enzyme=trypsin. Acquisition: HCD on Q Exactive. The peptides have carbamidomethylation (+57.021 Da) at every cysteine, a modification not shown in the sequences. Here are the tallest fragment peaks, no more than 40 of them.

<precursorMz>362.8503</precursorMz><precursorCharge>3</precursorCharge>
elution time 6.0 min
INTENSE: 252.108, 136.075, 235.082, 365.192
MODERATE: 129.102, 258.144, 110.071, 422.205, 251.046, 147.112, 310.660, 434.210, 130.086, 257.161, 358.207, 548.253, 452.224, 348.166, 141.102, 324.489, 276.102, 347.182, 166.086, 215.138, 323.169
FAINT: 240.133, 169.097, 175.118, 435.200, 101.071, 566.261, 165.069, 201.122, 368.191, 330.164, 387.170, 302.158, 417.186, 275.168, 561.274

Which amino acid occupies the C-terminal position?
That is lysine (K).

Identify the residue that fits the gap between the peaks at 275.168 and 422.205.
With a residue mass of 147.035, methionine (M) with oxidation matches the gap of 147.037.

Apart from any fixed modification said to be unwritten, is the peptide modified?
Yes, the peptide has oxidation on M7.

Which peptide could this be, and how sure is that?
NHISNVM[Oxidation]QK
How sure: 0.99

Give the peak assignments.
{"y1": 147.11, "y2": 275.17, "y3": 422.21, "b2": 252.11, "b3": 365.19, "b4": 452.22, "b5": 566.26, "y1-H2O": 129.10, "y1-NH3": 130.09, "y2-H2O": 257.16, "y2-NH3": 258.14, "y3-CH4SO": 358.21, "b2-NH3": 235.08, "b3-H2O": 347.18, "b3-NH3": 348.17, "b4-H2O": 434.21, "b4-NH3": 435.20, "b5-H2O": 548.25, "int. IS": 201.12, "int. M[Oxidation]Q": 276.10, "Imm-Q": 101.07, "Imm-H": 110.07}

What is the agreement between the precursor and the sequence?
The calculated m/z comes out at 362.8502, for an error of +0.3 ppm.

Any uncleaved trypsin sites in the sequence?
No site was missed.